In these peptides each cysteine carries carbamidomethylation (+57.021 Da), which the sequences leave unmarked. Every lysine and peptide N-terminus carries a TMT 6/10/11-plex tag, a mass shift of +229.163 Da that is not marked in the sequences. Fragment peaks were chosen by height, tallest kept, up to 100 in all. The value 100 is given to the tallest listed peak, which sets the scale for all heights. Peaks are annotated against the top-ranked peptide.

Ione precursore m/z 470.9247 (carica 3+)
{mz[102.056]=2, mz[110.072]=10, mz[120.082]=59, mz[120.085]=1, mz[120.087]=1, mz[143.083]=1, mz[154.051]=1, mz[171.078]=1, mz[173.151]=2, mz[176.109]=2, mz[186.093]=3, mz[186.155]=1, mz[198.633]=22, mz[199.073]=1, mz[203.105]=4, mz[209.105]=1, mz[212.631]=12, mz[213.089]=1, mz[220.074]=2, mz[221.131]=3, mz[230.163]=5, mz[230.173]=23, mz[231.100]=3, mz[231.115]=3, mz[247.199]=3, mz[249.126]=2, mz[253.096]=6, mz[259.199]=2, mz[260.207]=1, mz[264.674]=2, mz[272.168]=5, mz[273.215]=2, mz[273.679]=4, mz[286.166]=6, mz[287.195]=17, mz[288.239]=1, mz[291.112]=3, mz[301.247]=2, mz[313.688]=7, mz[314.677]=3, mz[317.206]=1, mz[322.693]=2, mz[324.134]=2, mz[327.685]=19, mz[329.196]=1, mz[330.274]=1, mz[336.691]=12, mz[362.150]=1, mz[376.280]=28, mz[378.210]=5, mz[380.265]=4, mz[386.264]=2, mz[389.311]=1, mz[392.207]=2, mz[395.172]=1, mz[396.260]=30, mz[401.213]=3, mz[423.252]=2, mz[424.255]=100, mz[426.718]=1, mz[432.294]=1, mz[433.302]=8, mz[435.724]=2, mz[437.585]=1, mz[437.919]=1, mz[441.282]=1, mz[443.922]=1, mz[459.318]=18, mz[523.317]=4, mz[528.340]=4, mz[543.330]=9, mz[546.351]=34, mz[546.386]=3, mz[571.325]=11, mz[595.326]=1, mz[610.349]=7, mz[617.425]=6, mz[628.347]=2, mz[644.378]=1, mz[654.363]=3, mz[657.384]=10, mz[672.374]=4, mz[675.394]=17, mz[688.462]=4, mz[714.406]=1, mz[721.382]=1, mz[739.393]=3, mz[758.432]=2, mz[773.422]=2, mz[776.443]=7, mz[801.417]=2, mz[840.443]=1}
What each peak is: y1 = 376.28, y2 = 523.32, y3 = 610.35, y4 = 739.39, y5 = 840.44, b1 = 287.20, b2 = 424.26, b2²⁺ = 212.63, b3 = 571.33, b3²⁺ = 286.17, b4 = 672.37, b4²⁺ = 336.69, b5 = 801.42, b5²⁺ = 401.21, y2-CH4SO = 459.32, y3-CH4SO = 546.35, y4-CH4SO = 675.39, y4-H2O = 721.38, y5-CH4SO = 776.44, b4-H2O = 654.36, b4-H2O²⁺ = 327.69, b5-H2O²⁺ = 392.21, b6-H2O²⁺ = 435.72, a1 = 259.20, a2 = 396.26, a3 = 543.33, a4 = 644.38, a5 = 773.42, TE-CO internal = 203.11, TE-H2O internal = 213.09, FT-CO internal = 221.13, TE internal = 231.10, FT-H2O internal = 231.12, FT internal = 249.13, E immonium = 102.06, H immonium = 110.07, F immonium = 120.08, cleaved tag = 230.17
Leading candidate: GHFTESM[Oxidation]K (confident, 99%)
PTMs: oxidation on M7
Calculated mass: 1409.7379 Da
Matched intensity: 75%
Bond coverage: 7 of 7
Organism: Desulfitobacterium hafniense
Neutral mass: 1409.752 Da

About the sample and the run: Species: Desulfitobacterium hafniense DCB-2. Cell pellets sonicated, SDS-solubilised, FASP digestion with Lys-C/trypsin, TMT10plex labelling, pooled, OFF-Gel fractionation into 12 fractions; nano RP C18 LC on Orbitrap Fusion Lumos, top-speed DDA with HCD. Recorded for this sample: strain: DCB-2; material: cells; extract: OFF-Gel peptide fraction; fraction: 09. The peptides result from digestion with trypsin. Instrument and fragmentation method: Orbitrap Fusion Lumos, HCD.